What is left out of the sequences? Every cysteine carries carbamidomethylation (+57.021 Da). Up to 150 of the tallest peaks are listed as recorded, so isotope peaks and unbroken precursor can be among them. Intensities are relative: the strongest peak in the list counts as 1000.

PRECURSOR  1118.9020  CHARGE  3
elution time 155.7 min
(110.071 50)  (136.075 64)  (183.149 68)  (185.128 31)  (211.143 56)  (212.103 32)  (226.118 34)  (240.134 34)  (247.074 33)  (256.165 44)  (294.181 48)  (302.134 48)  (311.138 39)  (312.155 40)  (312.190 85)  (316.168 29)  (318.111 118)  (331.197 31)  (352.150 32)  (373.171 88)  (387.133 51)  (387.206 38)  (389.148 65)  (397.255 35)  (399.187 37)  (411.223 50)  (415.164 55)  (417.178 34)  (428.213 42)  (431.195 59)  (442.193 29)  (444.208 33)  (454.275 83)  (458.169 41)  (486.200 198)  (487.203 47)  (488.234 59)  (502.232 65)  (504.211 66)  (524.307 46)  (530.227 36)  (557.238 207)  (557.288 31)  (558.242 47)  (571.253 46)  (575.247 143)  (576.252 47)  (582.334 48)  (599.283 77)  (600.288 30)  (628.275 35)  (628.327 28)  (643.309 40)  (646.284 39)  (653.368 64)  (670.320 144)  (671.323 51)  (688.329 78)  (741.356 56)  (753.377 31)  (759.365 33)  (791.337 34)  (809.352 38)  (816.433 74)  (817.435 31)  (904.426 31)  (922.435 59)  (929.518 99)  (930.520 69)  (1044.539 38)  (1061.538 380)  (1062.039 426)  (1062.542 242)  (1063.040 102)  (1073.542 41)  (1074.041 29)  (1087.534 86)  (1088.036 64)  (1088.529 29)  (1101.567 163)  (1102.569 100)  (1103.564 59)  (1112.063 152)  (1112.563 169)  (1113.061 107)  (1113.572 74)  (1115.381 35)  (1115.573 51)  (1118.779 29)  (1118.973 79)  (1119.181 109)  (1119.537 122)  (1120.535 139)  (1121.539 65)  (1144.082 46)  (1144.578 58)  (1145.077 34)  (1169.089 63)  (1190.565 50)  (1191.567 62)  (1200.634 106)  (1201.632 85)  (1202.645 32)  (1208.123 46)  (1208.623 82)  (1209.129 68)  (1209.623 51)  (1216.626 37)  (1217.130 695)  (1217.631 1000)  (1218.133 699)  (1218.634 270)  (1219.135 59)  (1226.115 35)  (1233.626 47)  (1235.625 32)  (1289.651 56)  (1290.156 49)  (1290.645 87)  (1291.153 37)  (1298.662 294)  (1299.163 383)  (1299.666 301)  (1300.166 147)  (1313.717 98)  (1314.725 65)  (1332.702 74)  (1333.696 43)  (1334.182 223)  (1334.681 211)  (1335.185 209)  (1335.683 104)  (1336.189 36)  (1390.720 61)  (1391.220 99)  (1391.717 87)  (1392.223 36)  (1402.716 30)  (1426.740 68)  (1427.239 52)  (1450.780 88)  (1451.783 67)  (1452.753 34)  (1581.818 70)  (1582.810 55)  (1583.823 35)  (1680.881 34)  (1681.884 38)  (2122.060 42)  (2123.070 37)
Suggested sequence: ASVDMAIAYPITPQSEVMHLVGDIYAQGHIK (very high)
Monoisotopic mass: 3353.6788 Da; Precursor error: +1.6 ppm; Matched intensity: 78%; Observed mass: 3353.684 Da; Residues the ladder does not order: A1-D4, P10-I11, P13-E16, H29-K31
Peaks accounted for: [(110.07, "imm(H)"), (136.08, "imm(Y)"), (183.15, "PI-CO internal"), (185.13, "AI internal"), (211.14, "PI internal"), (226.12, "PQ internal"), (240.13, "b3-H2O"), (247.07, "DM internal"), (256.17, "AIA internal"), (294.18, "PIT-H2O internal"), (302.13, "SVD internal"), (312.19, "PIT internal"), (316.17, "MAI internal"), (318.11, "DMA internal"), (373.17, "b4"), (387.21, "MAIA internal"), (397.26, "y3"), (417.18, "VDMA internal"), (431.20, "DMAI internal"), (442.19, "PQSE internal"), (444.21, "QSEV internal"), (454.28, "y4"), (486.20, "b5-H2O"), (487.20, "b5-H2O M+1"), (504.21, "b5"), (557.24, "b6-H2O"), (558.24, "b6-H2O M+1"), (575.25, "b6"), (576.25, "b6 M+1"), (582.33, "y5"), (653.37, "y6"), (670.32, "b7-H2O"), (671.32, "b7-H2O M+1"), (688.33, "b7"), (741.36, "b8-H2O"), (759.37, "b8"), (816.43, "y7"), (817.44, "y7 M+1"), (904.43, "b9-H2O"), (922.44, "b9"), (929.52, "y8"), (930.52, "y8 M+1"), (1044.54, "y9"), (1061.54, "y19++"), (1062.04, "y19++ M+1"), (1062.54, "y19++ M+2"), (1063.04, "y19++ M+3"), (1101.57, "y10"), (1102.57, "y10 M+1"), (1103.56, "y10 M+2"), (1112.06, "y20++"), (1112.56, "y20++ M+1"), (1113.06, "y20++ M+2"), (1200.63, "y11"), (1201.63, "y11 M+1"), (1202.65, "y11 M+2"), (1208.12, "y22-H2O++"), (1208.62, "y22-NH3++"), (1209.13, "y22-NH3++ M+1"), (1209.62, "y22-NH3++ M+2"), (1217.13, "y22++"), (1217.63, "y22++ M+1"), (1218.13, "y22++ M+2"), (1218.63, "y22++ M+3"), (1289.65, "y23-H2O++"), (1290.16, "y23-H2O++ M+1"), (1298.66, "y23++"), (1299.16, "y23++ M+1"), (1299.67, "y23++ M+2"), (1300.17, "y23++ M+3"), (1313.72, "y12"), (1314.73, "y12 M+1"), (1334.18, "y24++"), (1334.68, "y24++ M+1"), (1335.19, "y24++ M+2"), (1335.68, "y24++ M+3"), (1390.72, "y25++"), (1391.22, "y25++ M+1"), (1391.72, "y25++ M+2"), (1392.22, "y25++ M+3"), (1450.78, "y13"), (1451.78, "y13 M+1"), (1581.82, "y14"), (1582.81, "y14 M+1"), (1583.82, "y14 M+2"), (1680.88, "y15"), (1681.88, "y15 M+1"), (2122.06, "y19"), (2123.07, "y19 M+1")]

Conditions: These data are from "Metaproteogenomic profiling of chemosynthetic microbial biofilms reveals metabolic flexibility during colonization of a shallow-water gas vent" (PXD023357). Experimental condition: organism: microbial mat metagenome (Epsilon- and Gammaproteobacteria); material: filamentous microbial biofilm; setting: shallow-water marine gas vent, about 3 m depth; extract: total protein, Laemmli buffer and urea, in-gel trypsin digest; method: label-free nanoLC-MS/MS, C18, Q Exactive HF, data-dependent acquisition. Cleavage enzyme: trypsin.